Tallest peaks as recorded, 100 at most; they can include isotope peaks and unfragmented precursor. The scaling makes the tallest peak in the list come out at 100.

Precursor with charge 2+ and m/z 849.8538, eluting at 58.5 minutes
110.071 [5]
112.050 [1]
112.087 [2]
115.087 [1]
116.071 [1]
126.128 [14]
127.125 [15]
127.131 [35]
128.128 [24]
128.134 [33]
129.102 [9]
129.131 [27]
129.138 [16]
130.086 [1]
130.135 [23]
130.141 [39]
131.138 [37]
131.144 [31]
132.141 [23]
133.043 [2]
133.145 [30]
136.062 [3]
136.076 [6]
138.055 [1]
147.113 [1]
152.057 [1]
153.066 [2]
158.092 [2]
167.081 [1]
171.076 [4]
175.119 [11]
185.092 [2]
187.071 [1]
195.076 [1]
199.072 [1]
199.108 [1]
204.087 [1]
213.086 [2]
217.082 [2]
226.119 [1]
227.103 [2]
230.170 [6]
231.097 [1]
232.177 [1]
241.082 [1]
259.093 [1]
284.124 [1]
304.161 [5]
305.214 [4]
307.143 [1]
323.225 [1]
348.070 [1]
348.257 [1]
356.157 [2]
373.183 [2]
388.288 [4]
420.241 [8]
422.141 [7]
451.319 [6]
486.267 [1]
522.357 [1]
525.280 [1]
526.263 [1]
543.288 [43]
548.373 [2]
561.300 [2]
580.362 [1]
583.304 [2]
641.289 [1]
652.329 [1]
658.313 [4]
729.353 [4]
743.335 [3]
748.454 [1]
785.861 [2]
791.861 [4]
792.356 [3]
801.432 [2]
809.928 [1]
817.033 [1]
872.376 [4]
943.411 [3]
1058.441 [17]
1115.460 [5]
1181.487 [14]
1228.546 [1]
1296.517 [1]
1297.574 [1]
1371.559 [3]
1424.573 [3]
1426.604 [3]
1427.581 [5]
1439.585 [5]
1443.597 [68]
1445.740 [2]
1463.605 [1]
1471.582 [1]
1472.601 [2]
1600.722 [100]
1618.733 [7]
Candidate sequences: {"(+304.21)-DYC(+57.02)EADGLS(+79.97)ER": 0.99}
Modifications: a TMTpro tag on the N-terminus, carbamidomethylation on C3 and phosphorylation on S9
Theoretical neutral mass: 1697.6929 Da
Explained intensity: 62%
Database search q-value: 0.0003
Source protein: Band 4.1-like protein 1 (Epb41l1, Q9WTP0)
Residues: 67-77
Order taken from the database: none
Ion assignments:
* 543.288 = y5-H3PO4
* 130.141 = reporter
* 131.138 = reporter
* 127.131 = reporter
* 128.134 = reporter
* 131.144 = reporter
* 133.145 = reporter
* 129.131 = reporter
* 128.128 = reporter
* 130.135 = reporter
* 132.141 = reporter
* 1058.441 = b6
* 129.138 = reporter
* 127.125 = reporter
* 1181.487 = y10-H3PO4
* 126.128 = reporter
* 175.119 = y1
* 420.241 = b1
* 136.076 = immonium Y
* 304.161 = y2
* 1115.460 = b7
* 872.376 = b4
* 305.214 = intact tag
* 729.353 = y7-H3PO4
* 658.313 = y6-H3PO4
* 1426.604 = b10-H3PO4
* 943.411 = b5
* 743.335 = b3
* 373.183 = y3-H3PO4
* 583.304 = b2
* 112.087 = immonium R-NH3
* 158.092 = y1-NH3
* 133.043 = immonium C(cam)
* 1297.574 = b9-H3PO4
* 486.267 = y4-H3PO4
* 1228.546 = b8

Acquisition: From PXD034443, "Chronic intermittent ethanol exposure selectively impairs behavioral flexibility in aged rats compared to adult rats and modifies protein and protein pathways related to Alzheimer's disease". The sample was prepared from Rattus norvegicus. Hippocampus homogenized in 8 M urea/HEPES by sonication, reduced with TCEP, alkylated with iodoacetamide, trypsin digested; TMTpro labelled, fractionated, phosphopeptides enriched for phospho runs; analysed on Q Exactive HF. Experimental condition: material: hippocampus; time: young adult (8 weeks old at start); extract: phosphopeptide enrichment; tmt mix: ethanol gavage and water gavage rats; fraction: 3. The enzyme used for digestion was trypsin. Analysis was carried out on Q Exactive HF.